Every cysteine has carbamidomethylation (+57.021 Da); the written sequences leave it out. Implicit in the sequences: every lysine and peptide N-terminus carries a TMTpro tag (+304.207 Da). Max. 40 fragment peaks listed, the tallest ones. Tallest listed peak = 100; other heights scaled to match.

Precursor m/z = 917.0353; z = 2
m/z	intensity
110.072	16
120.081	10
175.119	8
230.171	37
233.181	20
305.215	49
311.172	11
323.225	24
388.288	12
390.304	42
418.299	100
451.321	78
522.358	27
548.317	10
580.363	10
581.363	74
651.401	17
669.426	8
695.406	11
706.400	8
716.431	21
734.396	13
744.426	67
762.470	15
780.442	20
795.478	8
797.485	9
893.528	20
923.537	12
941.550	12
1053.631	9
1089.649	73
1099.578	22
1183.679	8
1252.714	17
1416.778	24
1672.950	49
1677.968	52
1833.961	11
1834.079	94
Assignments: b(1) = 418.299, y(1) = 451.321, b(2) = 581.363, y(7) = 1089.649, b(3) = 744.426, intact tag = 305.215, a(1) = 390.304, y(2) = 522.358, a(3) = 716.431, y(5) = 893.528, y(4) = 780.442, y(3) = 651.401, y(8) = 1252.714, b(6) = 1053.631
First choice: IYYPVLEEAK [0.99]
Modified residues: only the fixed ones
Molecular formula: C75[13C]14H139N13[15N]4O23
Precursor mass error: -1.1 ppm
Explained intensity: 54%
Bond coverage: 8 of 9

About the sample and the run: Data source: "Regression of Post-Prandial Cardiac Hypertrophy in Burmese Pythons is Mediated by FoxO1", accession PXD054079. This sample is of Python bivittatus origin. Sample details: material: heart ventricle tissue; mixed: pooled feeding timepoints (TMT multiplex). The proteins were cleaved with trypsin. Source instrument: Q Exactive HF-X. The software merged each recognised isotope cluster into one peak at charge 1.